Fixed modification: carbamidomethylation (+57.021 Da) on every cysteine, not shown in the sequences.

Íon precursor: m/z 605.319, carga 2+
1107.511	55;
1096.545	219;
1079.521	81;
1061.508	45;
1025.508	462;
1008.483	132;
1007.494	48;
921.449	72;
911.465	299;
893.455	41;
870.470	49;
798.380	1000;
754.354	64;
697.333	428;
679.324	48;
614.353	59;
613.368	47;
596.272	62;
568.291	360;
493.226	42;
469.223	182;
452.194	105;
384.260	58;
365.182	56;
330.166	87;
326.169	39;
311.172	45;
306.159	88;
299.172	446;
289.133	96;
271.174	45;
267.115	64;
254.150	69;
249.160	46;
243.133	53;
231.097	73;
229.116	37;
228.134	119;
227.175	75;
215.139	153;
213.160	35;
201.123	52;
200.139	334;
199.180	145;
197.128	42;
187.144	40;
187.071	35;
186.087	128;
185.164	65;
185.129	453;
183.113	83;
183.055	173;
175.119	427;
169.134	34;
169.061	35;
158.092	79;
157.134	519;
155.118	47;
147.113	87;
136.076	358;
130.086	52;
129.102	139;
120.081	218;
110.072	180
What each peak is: y1 +R 175.119; y2 +M 306.159; y3 +Y 469.223; y4 +V 568.291; y5 +E 697.333; y6 +T 798.380; y7 +L 911.465; y8 +N 1025.508; y9 +A 1096.545; b2 +LA 185.129; b3 +N 299.172; y1-NH3 158.092; y2-NH3 289.133; y3-NH3 452.194; y5-H2O 679.324; y7-H2O 893.455; y8-H2O 1007.494; y8-NH3 1008.483; y9-NH3 1079.521; a2 157.134; a3 271.174; AN internal 186.087; LT-CO internal 187.144; LT-H2O internal 197.128; NL-CO internal 200.139; EV-CO internal 201.123; LT internal 215.139; NL internal 228.134; EV internal 229.116; TE internal 231.097; TEV internal 330.166; TEVY internal 493.226; Imm-Y 136.076
Candidate sequences:
- LANLTEVYMR, 99%
Modifications: none
Molecular formula: C53H88N14O16S
Monoisotopic mass: 1208.6223 Da
Explained intensity: 75%
Backbone bonds with an ion: 9 of 9
From protein: Uncharacterized protein LOC118281097 isoform X1 (LOC118281097, A0A9R0ET24)
Location: 326-335
Taxon: Spodoptera frugiperda
Neutral mass: 1208.623 Da
Residues whose order the peaks leave open: none

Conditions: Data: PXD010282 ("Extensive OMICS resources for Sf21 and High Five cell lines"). Organisms in this study: Spodoptera frugiperda and Trichoplusia ni. Conditions of this sample: strain: Sf21; material: cells; extract: tryptic peptides, high pH reversed-phase prefractionated; method: MaxQuant Andromeda peak list, HCD FTMS. Proteolysis was carried out with trypsin. Peaks come from MaxQuant's processed lists, in which most multiply charged fragments are given as 1+.